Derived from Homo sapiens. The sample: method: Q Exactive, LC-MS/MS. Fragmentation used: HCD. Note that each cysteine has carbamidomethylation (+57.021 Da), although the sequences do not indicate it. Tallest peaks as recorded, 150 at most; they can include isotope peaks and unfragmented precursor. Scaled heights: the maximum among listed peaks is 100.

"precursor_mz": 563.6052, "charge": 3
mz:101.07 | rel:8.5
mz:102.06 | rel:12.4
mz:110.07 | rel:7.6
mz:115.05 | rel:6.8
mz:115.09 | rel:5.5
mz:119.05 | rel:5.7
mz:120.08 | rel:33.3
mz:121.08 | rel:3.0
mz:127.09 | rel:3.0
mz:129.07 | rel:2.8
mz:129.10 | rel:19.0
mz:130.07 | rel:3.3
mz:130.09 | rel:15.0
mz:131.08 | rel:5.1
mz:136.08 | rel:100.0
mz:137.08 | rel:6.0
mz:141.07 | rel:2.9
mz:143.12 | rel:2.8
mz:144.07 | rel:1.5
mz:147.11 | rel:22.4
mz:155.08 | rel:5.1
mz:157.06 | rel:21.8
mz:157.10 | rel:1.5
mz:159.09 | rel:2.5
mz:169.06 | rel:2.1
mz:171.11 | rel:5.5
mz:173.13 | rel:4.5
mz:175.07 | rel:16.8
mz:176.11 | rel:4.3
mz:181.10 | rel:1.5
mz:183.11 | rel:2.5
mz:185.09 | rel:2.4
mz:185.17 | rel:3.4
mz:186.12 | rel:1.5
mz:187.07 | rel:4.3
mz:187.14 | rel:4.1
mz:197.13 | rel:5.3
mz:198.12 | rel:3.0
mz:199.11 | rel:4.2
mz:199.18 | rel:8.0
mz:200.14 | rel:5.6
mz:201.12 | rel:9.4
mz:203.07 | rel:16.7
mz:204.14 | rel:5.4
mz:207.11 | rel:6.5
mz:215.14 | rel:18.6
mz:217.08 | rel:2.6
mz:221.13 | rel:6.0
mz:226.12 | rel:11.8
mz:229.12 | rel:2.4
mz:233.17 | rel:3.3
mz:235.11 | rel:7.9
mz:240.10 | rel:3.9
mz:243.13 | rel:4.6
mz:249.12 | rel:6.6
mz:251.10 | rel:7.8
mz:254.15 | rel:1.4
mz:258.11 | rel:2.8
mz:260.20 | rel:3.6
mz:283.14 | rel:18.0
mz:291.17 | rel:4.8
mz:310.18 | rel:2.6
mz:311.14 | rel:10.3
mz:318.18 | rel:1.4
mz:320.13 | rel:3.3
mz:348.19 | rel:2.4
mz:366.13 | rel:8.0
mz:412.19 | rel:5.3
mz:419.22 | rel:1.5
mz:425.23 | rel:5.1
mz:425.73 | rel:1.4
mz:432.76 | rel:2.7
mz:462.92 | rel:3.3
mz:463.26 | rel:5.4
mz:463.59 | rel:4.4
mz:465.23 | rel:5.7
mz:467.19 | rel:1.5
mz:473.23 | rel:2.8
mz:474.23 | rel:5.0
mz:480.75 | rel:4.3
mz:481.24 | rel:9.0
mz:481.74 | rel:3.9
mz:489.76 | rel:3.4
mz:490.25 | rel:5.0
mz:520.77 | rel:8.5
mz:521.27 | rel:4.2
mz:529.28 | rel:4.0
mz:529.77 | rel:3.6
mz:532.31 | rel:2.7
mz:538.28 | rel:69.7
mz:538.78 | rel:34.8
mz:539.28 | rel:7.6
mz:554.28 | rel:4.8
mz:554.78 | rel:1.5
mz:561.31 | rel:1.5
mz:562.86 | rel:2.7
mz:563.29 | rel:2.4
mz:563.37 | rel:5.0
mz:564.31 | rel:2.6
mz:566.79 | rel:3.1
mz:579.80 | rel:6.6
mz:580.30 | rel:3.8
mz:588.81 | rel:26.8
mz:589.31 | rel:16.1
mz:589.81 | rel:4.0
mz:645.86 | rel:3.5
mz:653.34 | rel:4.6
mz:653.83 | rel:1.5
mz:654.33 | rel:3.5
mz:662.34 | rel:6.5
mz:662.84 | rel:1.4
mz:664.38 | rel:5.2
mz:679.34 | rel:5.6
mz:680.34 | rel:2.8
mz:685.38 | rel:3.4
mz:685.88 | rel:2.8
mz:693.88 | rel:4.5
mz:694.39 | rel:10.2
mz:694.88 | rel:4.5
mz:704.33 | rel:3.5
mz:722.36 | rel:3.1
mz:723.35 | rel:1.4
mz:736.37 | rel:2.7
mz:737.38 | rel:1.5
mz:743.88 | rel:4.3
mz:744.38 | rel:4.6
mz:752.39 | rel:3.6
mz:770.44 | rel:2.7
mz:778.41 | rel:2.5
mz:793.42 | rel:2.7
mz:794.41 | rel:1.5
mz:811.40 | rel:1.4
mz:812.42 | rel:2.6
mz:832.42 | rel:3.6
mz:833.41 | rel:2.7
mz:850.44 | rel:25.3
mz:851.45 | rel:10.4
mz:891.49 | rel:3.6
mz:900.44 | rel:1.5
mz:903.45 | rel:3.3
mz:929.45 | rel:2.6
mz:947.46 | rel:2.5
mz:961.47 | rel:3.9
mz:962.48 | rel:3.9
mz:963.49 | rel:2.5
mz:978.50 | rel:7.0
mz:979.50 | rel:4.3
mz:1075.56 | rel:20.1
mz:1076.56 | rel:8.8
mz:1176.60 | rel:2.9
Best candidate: SDYFTPQGEFRVDK
Match confidence: firm, 99%
Protein match: Dolichyl-diphosphooligosaccharide--protein glycosyltransferase subunit STT3B (STT3B, Q8TCJ2); Protein positions: 693-706; Organism: Homo sapiens; Observed mass: 1687.794 Da; Order taken from the database: S1-D2, F10-D13
Identified fragments:
- 101.07: Q immonium
- 102.06: E immonium
- 120.08: F immonium
- 121.08: F immonium 13C
- 129.10: y1-H2O
- 130.09: y1-NH3
- 136.08: Y immonium
- 137.08: Y immonium 13C
- 147.11: y1
- 169.06: internal-GE-H2O
- 171.11: internal-TP-CO
- 175.07: a2
- 181.10: internal-TP-H2O
- 187.07: internal-GE
- 198.12: internal-PQ-CO
- 199.11: internal-TP
- 203.07: b2
- 221.13: internal-FT-CO
- 226.12: internal-PQ
- 249.12: internal-FT
- 283.14: internal-YF-CO
- 311.14: internal-YF
- 366.13: b3
- 412.19: internal-YFT
- 474.23: internal-FTPQ
- 480.75: y8-H2O++
- 481.24: y8-NH3++
- 481.74: y8-NH3++ 13C
- 489.76: y8++
- 529.28: y9-H2O++
- 529.77: y9-NH3++
- 538.28: y9++
- 538.78: y9++ 13C
- 539.28: y9++ 13C2
- 579.80: y10-H2O++
- 580.30: y10-H2O++ 13C
- 588.81: y10++
- 589.31: y10++ 13C
- 589.81: y10++ 13C2
- 653.34: y11-H2O++
- 653.83: y11-NH3++
- 662.34: y11++
- 662.84: y11++ 13C
- 664.38: y5
- 743.88: y12++
- 744.38: y12++ 13C
- 793.42: y6
- 794.41: y6 13C
- 850.44: y7
- 851.45: y7 13C
- 961.47: y8-NH3
- 962.48: y8-NH3 13C
- 963.49: y8-NH3 13C2
- 978.50: y8
- 1075.56: y9
- 1076.56: y9 13C
- 1176.60: y10